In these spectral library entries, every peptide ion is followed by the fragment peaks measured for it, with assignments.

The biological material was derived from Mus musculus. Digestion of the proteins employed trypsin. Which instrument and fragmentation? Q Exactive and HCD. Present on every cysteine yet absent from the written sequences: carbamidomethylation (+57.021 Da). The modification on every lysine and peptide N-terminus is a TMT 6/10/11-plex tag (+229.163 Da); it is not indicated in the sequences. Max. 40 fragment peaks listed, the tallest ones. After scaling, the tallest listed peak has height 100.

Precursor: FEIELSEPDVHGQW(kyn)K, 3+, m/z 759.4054
102.055/12 (immonium E)
110.072/100 (immonium H)
120.081/34 (immonium F)
136.076/13
166.061/9
169.097/8
188.159/6
195.088/17 (int HG)
213.087/26 (int PD)
220.108/8
230.170/85 (tag ion)
237.134/20 (int VH)
248.180/15
312.155/8 (int PDV)
349.243/6 (a1)
376.275/49 (y1)
377.239/10 (b1)
427.229/7
444.748/19 (y5^2)
478.284/8 (a2)
506.281/29 (b2)
536.305/21
549.323/13 (y2-17)
566.349/29 (y2)
619.364/23 (b3)
635.375/8
677.383/6 (y3-17)
694.409/14 (y3)
748.407/45 (b4)
751.429/65 (y4)
761.082/6
821.099/6
861.491/22 (b5)
888.488/12 (y5)
930.512/12 (b6-18)
948.522/15 (b6)
1059.556/10 (b7-18)
1077.564/13 (b7)
1289.644/10 (b9)
1290.645/10 (b9 M+1)
Confidence: very likely

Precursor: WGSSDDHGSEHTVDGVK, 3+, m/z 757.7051
110.072/44 (immonium H)
175.119/4
176.160/5
188.159/6
195.088/6 (int HG)
221.103/7 (int HT-18)
230.170/49 (tag ion)
239.114/6 (int HT)
248.181/100
376.275/37 (y1)
388.254/4 (a1)
411.161/4 (int HGSE)
416.249/8 (b1)
447.312/7
475.344/4 (y2)
483.782/7 (y7-18^2)
484.725/4
493.730/6
507.729/7 (b7^2)
532.365/62 (y3)
536.238/9 (b8^2)
570.750/8 (b9-18^2)
579.754/6 (b9^2)
635.270/6 (b10-18^2)
644.275/7 (b10^2)
647.391/22 (y4)
674.440/3
698.806/5
699.308/6
712.804/4 (b11^2)
746.460/15 (y5)
754.323/6 (b12-18^2)
762.361/18 (b5)
847.508/14 (y6)
877.388/45 (b6)
984.567/3 (y7)
1014.443/5 (b7)
1266.557/7
1267.561/7
1287.543/3 (b10)
Confidence: near certain

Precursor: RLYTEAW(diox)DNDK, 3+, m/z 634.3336
102.056/10 (immonium E)
110.072/17
112.113/6
136.076/16 (immonium Y)
146.060/12
158.118/9
174.055/22
175.119/12
176.160/6
188.160/6
193.640/7 (b1^2)
202.050/6
230.171/100 (tag ion)
238.083/6
274.188/12
313.244/6
317.717/5
344.250/9
368.240/7
369.245/9
376.276/65 (y1)
408.772/6
422.769/9
432.762/19
446.759/20 (b5^2)
460.251/7
482.329/12 (b2-17)
490.791/13
491.300/16 (y2)
536.333/6
591.312/9 (b7^2)
605.346/19 (y3)
645.394/12 (b3-17)
648.825/15 (b8^2)
720.374/8 (y4)
746.442/8 (b4-17)
875.488/9 (b5-17)
892.511/6 (b5)
963.555/6 (b6)
980.576/7
Confidence: very likely